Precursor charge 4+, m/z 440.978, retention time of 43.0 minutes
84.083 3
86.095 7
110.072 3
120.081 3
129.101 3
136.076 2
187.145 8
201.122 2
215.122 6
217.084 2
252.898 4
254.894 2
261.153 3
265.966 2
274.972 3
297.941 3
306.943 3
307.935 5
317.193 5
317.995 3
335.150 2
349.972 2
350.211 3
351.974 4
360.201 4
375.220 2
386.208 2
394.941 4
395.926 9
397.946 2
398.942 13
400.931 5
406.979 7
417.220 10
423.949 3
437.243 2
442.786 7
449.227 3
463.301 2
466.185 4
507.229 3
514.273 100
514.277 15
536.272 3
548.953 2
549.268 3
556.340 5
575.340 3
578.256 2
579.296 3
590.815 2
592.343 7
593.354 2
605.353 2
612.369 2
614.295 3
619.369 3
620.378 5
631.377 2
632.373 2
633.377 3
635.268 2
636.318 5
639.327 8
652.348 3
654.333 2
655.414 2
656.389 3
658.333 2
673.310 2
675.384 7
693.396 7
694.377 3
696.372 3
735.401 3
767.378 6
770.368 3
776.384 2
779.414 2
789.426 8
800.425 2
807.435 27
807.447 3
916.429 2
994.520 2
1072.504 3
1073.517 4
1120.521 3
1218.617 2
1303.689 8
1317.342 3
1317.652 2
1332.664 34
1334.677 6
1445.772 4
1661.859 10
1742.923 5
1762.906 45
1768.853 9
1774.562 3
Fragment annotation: immonium L/I = 86.095 | immonium F = 120.081 | y1-H2O = 129.101 | y2 = 261.153 | y9(2+) = 536.272 | y11-NH3(2+) = 658.333 | b6-NH3 = 673.310 | y7 = 800.425 | y10 = 1218.617 | y11 = 1332.664 | y12 = 1445.772
Likeliest peptide: VDTINFDRPENAKNK
Match confidence: high
Modifications: none
Theoretical neutral mass: 1759.8853 Da
Share of listed intensity explained: 11%
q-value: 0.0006
Protein: Transcription termination factor Rho (rho, A0ACD4XSB8)
Taxon: Pseudomonas fluorescens
Observed mass: 1759.883 Da
Order not fixed by the main ion series: V1-T3, D7-R8, P9-K13, N14-K15

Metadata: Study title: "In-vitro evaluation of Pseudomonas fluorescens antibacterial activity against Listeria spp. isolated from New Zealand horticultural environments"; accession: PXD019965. Sample origin: Pseudomonas fluorescens. Sample conditions: material: cells; medium: BHI broth; time: 24 h growth; extract: whole-cell lysate, tryptic digest. enzyme=trypsin. Acquisition was done on TripleTOF 6600.